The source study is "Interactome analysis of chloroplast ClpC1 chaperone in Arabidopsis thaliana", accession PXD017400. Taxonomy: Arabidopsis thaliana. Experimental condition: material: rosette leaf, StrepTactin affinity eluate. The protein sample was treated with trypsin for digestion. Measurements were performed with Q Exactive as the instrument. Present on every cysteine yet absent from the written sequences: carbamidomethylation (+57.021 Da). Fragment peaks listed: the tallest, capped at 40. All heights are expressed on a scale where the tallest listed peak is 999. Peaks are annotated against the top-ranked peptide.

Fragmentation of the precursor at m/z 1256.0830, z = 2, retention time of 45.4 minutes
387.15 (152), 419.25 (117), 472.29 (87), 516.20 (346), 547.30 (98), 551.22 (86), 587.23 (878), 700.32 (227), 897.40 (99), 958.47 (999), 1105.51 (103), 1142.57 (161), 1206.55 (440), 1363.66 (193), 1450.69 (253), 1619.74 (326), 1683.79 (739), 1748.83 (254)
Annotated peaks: [(419.25, "y3 +PFR"), (547.30, "y4 +Q"), (958.47, "y8"), (1105.51, "y9 +M(+15.99)"), (1206.55, "y10 +T"), (1683.79, "y15"), (387.15, "b4"), (516.20, "b5 +E"), (587.23, "b6 +A"), (700.32, "b7 +L"), (1142.57, "y10-CH4SO"), (897.40, "b9-H2O")]
First choice: (+27.99)-SAAEEALQSFSGVTM(+15.99)PNAEQPFR - tentative, 40%
Observed mass: 2510.151 Da